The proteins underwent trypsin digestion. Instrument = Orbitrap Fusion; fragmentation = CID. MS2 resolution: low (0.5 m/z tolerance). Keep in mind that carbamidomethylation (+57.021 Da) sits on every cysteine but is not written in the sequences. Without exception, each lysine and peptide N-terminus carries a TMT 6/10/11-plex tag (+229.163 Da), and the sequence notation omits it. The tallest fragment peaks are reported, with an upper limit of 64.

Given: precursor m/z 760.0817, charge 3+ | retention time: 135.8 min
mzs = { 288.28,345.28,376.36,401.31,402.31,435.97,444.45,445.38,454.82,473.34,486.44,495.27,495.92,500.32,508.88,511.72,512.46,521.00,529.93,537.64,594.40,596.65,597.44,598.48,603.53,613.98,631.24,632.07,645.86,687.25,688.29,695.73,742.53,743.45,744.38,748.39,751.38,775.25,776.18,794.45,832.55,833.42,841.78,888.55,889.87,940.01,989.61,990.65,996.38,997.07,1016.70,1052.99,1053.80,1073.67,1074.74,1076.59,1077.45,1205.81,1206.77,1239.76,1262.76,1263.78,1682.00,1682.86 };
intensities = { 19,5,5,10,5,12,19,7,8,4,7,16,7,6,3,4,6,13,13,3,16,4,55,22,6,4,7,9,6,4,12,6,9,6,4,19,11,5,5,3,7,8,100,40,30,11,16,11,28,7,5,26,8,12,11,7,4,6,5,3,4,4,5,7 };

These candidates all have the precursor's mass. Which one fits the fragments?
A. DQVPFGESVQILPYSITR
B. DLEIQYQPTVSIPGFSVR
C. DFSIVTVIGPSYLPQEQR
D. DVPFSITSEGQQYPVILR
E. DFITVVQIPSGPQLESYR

D, sequence DVPFSITSEGQQYPVILR. Matched b and y ions: 2 for A, 2 for B, 2 for C, 19 for D and 2 for E.

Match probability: 0.99
Peaks accounted for:
841.78  b13++
597.44  y5+
888.55  y7+ or b6+
889.87  b14++
996.38  b16++
1052.99  b17++
598.48  y5+ isotope
288.28  y2+
444.45  b2+
989.61  b7+
594.40  b9-H2O++
495.27  b7++
1073.67  y9+
688.29  b4+
990.65  b7+ isotope
751.38  b12-H2O++ or b12-NH3++
401.31  y3+
742.53  y6-H2O+
632.07  b10++
832.55  b13-H2O++
1076.59  b8+
445.38  b2+ isotope
603.53  b9++
1205.81  b9+
500.32  y4+
1206.77  b9+ isotope
1016.70  y8+
345.28  b1+
1682.00  b13+
1077.45  b8+ isotope
1262.76  b10+
1263.78  b10+ isotope
508.88  y8++
537.64  y9++